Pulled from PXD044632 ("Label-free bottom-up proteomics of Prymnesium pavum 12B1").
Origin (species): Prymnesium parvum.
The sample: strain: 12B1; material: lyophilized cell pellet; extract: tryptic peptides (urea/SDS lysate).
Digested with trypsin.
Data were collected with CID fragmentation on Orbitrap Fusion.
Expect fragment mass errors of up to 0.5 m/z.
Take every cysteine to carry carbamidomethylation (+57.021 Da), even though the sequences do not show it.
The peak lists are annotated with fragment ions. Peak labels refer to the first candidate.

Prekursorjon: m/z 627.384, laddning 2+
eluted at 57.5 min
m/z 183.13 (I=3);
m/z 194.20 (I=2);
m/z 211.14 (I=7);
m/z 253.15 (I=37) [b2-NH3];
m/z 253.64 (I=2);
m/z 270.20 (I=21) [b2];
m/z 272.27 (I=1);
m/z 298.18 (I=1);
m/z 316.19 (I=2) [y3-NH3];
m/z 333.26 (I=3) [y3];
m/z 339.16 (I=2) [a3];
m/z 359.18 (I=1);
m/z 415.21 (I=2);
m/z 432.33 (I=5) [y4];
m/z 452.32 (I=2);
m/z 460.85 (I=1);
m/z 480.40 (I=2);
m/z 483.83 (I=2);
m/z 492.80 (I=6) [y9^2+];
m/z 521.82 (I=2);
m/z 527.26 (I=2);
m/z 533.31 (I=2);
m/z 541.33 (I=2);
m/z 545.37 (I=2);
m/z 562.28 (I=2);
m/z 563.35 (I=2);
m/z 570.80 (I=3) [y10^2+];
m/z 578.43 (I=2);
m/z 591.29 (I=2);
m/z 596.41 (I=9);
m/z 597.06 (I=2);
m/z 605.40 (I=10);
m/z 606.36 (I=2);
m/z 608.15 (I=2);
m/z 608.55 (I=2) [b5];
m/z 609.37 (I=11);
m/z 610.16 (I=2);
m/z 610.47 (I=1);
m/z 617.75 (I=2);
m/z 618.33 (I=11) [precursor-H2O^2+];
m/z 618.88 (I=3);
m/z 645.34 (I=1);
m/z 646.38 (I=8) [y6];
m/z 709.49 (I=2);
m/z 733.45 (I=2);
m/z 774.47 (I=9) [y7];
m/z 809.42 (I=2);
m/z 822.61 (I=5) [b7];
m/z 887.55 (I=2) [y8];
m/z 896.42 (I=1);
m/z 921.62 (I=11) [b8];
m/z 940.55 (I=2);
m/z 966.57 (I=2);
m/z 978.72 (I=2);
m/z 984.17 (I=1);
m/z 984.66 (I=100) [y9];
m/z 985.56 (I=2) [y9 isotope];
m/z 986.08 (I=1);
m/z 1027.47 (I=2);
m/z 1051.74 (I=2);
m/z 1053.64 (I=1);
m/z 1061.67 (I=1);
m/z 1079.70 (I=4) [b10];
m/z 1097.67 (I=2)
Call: LRPIQTLVGTR, 99%
Modifications: none; Theoretical neutral mass: 1252.7616 Da; Intensity explained: 68%; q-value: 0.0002; Species: Prymnesium parvum; Precursor neutral mass: 1252.753 Da